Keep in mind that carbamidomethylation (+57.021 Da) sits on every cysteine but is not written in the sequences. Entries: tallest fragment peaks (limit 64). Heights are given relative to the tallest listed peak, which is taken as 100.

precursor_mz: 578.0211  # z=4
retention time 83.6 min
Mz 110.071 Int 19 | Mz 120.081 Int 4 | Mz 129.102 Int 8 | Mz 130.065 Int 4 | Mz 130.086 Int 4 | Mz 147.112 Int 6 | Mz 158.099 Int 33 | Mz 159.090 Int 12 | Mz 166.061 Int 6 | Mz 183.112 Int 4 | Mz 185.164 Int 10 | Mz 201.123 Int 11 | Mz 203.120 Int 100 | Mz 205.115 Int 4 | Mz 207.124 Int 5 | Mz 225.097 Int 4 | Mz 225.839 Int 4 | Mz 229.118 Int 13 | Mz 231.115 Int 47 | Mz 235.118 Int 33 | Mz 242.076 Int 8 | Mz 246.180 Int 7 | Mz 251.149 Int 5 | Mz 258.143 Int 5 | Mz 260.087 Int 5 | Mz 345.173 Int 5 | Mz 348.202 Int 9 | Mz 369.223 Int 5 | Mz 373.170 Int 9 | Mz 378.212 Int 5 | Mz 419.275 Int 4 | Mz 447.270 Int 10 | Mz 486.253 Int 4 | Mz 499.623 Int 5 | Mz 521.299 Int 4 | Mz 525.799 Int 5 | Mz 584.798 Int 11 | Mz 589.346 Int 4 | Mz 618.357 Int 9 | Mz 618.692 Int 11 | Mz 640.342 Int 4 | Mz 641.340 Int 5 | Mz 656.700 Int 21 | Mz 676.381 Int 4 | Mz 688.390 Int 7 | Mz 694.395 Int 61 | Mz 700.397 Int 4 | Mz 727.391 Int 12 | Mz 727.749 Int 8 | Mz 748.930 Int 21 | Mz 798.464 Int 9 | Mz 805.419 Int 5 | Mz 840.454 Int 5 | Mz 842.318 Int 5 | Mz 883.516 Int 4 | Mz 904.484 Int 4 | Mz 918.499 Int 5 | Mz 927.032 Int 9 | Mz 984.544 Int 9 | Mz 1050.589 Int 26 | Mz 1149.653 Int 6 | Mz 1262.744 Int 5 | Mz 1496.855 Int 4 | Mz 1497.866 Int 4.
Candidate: not identified
Neutral mass: 2308.055 Da

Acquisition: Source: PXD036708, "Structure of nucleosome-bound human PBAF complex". Sample source (organism): Homo sapiens. Sample conditions: strain: Expi293F; material: purified recombinant PBAF complex bound to acetylated nucleosome; treatment: DSS cross-linking with ADP-BeF3. The digesting enzyme was trypsin. MS instrument: Q Exactive | fragmentation: HCD.